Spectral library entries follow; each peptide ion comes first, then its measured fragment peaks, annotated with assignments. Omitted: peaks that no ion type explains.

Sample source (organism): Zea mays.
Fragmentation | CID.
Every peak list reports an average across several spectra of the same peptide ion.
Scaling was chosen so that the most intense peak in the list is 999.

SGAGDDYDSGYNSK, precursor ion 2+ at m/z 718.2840
273.113 -> I=77 b4, 348.181 -> I=197 y3, 359.112 -> I=92 int(AGDD), 370.127 -> I=114 b5-H2O, 388.138 -> I=265 b5, 485.154 -> I=221 b6-H2O
503.164 -> I=247 b6, 511.242 -> I=153 y4, 568.263 -> I=310 y5, 610.729 -> I=113 y11++, 637.741 -> I=62 y12-NH3++, 638.231 -> I=148 a7
646.246 -> I=364 y12++, 648.215 -> I=114 b7-H2O, 655.295 -> I=619 y6, 666.230 -> I=189 b7, 674.756 -> I=178 y13++, 709.267 -> I=427 p-H2O++
752.310 -> I=57 y7-H2O, 763.242 -> I=60 b8-H2O, 770.320 -> I=999 y7, 868.284 -> I=78 b9, 925.301 -> I=76 b10, 933.381 -> I=655 y8
1048.406 -> I=515 y9, 1088.364 -> I=67 b11, 1163.433 -> I=236 y10, 1220.453 -> I=451 y11, 1291.486 -> I=64 y12
Est. probability: 99%

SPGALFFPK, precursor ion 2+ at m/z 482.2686
226.149 -> I=46 y2-H2O, 227.135 -> I=32 y2-NH3, 242.146 -> I=26 int(GAL), 244.162 -> I=197 y2, 261.156 -> I=16 int(LF), 313.145 -> I=44 b4
389.214 -> I=127 int(GALF), 391.229 -> I=229 y3, 438.745 -> I=412 y8++, 486.261 -> I=140 int(PGALF), 487.271 -> I=62 int(PGALF) isotope, 538.293 -> I=209 y4
555.285 -> I=57 b6-H2O, 573.296 -> I=68 b6, 651.378 -> I=260 y5, 702.351 -> I=36 b7-H2O, 705.387 -> I=201 y6-NH3, 720.366 -> I=37 b7
722.416 -> I=249 y6, 723.410 -> I=77 y6 isotope, 779.435 -> I=999 y7, 876.487 -> I=86 y8, 877.479 -> I=54 y8 isotope
Est. probability: 99%

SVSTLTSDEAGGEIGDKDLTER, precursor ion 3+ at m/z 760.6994
274.136 -> I=167 b3, 304.161 -> I=157 y2, 470.253 -> I=113 b5-H2O, 518.284 -> I=85 y4, 523.776 -> I=167 y9++, 571.295 -> I=31 b6-H2O
645.308 -> I=149 y12++, 658.326 -> I=110 b7-H2O, 676.348 -> I=35 b7, 680.835 -> I=303 y13++, 681.328 -> I=248 y13++ isotope, 698.661 -> I=120 y20+++
698.998 -> I=282 y20+++ isotope, 802.859 -> I=135 y15++, 846.383 -> I=305 y16++, 896.900 -> I=999 y17++, 933.448 -> I=199 y8, 953.435 -> I=486 y18++
1003.979 -> I=137 y19++, 1046.558 -> I=70 y9, 1047.479 -> I=453 y20++
Est. probability: 99%